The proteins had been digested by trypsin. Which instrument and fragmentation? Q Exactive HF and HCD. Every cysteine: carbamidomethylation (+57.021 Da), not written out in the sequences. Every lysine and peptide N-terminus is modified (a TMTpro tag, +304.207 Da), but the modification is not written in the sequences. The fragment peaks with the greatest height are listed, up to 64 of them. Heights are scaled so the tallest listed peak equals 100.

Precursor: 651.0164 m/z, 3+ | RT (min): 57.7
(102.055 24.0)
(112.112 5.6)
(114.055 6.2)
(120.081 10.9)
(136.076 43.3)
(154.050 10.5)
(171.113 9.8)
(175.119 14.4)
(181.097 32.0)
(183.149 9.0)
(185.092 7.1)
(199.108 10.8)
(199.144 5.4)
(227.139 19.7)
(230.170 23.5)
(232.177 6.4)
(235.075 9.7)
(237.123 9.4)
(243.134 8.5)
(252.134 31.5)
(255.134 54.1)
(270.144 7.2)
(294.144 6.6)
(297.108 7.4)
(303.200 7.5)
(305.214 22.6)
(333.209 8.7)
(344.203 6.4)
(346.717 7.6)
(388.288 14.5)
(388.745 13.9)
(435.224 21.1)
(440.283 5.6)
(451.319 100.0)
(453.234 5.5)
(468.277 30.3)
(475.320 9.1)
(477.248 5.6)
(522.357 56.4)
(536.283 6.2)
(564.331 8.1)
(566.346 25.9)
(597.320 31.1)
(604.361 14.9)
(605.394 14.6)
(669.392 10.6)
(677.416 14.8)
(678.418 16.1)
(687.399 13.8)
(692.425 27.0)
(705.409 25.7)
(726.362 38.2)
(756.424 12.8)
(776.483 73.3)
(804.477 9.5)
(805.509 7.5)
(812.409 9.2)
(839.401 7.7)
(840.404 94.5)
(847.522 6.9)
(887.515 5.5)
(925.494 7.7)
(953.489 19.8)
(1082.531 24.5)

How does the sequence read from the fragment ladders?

The precursor has m/z 651.0164 and charge 3+, which gives a neutral mass of 1950.027 Da.

With water plus a proton (19.018) as the starting point, the y ladder from the C-terminus reads:
y1 451.319: +432.301 = K(+304.21)
y2 522.357: +71.038 = A
y3 669.392: +147.035 = M(+15.99)
y4 756.424: +87.032 = S
Intact peptide (MH+) less the final y ion: 1194.61 = a stretch that the mass alone does not identify

b ions read from the N-terminal end; the starting point is a proton (1.007):
b1 468.277: +467.270 = Y with the terminal +304.21
b2 597.320: +129.043 = E
b3 726.362: +129.042 = E
b4 840.404: +114.042 = N
b5 953.489: +113.085 = L/I
b6 1082.531: +129.042 = E

The complement of y 756.424 lies 113.09 from b 1082.531: L/I

Result: YEENLELSM(+15.99)AK, 1950.027 Da (calculated). The steps do not tell L from I, so the letters chosen there are not shown by the ladders.

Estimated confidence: 0.99
Explained peaks: y1 at 451.319, y2 at 522.357, y3 at 669.392, y4 at 756.424, b1 at 468.277, b2 at 597.320, b3 at 726.362, b4 at 840.404, b5 at 953.489, b6 at 1082.531, y3-CH4SO at 605.394, y4-CH4SO at 692.425, y5-CH4SO at 805.509, a1 at 440.283, a4 at 812.409, a5 at 925.494, imm E at 102.055, imm Y at 136.076, cleaved tag at 305.214